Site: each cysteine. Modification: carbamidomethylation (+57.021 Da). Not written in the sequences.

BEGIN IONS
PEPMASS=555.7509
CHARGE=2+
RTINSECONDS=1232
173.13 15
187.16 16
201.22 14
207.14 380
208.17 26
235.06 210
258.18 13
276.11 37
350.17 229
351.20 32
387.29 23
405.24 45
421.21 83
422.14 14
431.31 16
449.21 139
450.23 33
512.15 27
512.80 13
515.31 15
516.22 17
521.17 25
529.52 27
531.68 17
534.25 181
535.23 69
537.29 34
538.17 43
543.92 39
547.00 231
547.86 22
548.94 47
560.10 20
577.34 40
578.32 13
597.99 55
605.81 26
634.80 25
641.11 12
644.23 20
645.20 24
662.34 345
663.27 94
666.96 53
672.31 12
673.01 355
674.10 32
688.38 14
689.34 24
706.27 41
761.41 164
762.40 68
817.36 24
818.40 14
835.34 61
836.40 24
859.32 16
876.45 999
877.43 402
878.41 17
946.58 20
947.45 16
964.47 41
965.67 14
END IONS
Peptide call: SFDVQEEEK, probability 0.99
Elemental formula: C47H71N11O20; Calculated mass: 1109.4877 Da; Precursor mass error: -0.4 ppm; Matched intensity: 78%; Bonds covered: 7 of 8; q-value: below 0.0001; Order taken from the database: S1-F2
Fragment annotation: a2 at 207.14, b2 at 235.06, y2 at 276.11, b3 at 350.17, b3 M+1 at 351.20, y3-H2O at 387.29, y3 at 405.24, a4 at 421.21, b4 at 449.21, b4 M+1 at 450.23, y4 at 534.25, y4 M+1 at 535.23, precursor-H2O 2+ at 547.00, b5 at 577.34, b5 M+1 at 578.32, y5 at 662.34, y5 M+1 at 663.27, b6-NH3 at 689.34, b6 at 706.27, y6 at 761.41, y6 M+1 at 762.40, b7-H2O at 817.36, b7 at 835.34, b7 M+1 at 836.40, y7 at 876.45, y7 M+1 at 877.43, b8 at 964.47, b8 M+1 at 965.67

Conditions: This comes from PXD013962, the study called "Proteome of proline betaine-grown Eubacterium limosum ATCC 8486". Organism of origin: Eubacterium limosum. Experimental condition: strain: ATCC 8486; material: cells; medium: defined medium with 50 mM proline betaine; treatment: growth substrate proline betaine. The digesting enzyme was trypsin. MS used: Orbitrap Fusion. Expect fragment mass errors of up to 0.5 m/z.